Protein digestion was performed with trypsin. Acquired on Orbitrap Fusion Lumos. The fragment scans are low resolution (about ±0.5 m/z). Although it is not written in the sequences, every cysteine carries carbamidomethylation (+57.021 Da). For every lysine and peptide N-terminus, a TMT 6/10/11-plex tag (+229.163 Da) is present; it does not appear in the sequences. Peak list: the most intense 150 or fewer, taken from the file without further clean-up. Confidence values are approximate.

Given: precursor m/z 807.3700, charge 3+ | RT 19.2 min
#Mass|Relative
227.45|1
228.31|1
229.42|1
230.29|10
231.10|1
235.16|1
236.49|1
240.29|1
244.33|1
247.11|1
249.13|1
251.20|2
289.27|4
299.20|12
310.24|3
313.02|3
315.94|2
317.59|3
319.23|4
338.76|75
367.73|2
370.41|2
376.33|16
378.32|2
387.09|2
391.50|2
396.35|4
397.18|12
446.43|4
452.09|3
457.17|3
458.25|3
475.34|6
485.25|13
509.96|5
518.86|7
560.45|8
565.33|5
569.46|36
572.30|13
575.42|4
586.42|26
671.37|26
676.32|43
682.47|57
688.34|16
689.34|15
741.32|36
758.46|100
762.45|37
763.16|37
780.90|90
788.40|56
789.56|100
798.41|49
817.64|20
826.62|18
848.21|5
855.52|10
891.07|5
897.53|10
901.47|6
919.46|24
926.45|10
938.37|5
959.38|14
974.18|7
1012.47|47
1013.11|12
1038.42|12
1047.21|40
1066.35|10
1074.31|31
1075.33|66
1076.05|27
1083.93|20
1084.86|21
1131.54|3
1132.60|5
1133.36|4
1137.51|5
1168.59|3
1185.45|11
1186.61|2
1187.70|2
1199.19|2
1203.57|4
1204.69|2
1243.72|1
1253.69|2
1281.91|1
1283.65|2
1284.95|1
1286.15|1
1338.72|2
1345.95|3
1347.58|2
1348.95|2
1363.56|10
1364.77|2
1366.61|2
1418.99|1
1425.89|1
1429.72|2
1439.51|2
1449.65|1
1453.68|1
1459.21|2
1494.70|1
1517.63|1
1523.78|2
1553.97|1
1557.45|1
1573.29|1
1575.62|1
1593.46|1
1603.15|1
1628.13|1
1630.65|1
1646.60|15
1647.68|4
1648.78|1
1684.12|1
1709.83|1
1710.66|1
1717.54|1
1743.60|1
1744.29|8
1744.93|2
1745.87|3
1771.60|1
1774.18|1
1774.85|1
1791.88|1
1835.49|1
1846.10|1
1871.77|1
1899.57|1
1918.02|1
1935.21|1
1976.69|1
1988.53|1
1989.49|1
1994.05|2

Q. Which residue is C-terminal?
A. Lysine, symbol K.

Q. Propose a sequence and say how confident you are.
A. S[Phospho]WGEQCPETSGTDSGRK
P(correct): 99%

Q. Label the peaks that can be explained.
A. 338.76 (y4(2+)), 376.33 (y1), 396.35 (y5(2+)), 397.18 (b1), 475.34 (y7(2+)), 485.25 (b2-98), 509.96 (y8-18(2+)), 518.86 (y8(2+)), 560.45 (y9-18(2+)), 565.33 (b2-18), 569.46 (y9(2+)), 572.30 (y3-17), 671.37 (b4-98), 676.32 (y4), 682.47 (y11(2+)), 741.32 (a4), 762.45 (y12(2+)), 817.64 (y13-18(2+)), 826.62 (y13(2+)), 891.07 (y14(2+)), 897.53 (b5), 919.46 (y15(2+)), 959.38 (b6-98), 974.18 (b16-98(2+)), 1012.47 (y16(2+)), 1185.45 (b8-98), 1186.61 (b8-98 13C), 1363.56 (y11), 1646.60 (b13-98), 1647.68 (b13-98 13C)

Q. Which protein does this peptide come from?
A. Inositol-trisphosphate 3-kinase B (ITPKB, P27987), residues 204 to 220.

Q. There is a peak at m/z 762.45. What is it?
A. That peak, m/z 762.45, is y12(2+): the last 12 residues (CPETSGTDSGRK), charge 2+.

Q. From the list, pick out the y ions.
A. y1, y4, y5, y7, y8, y9, y11, y12, y13, y14, y15 and y16.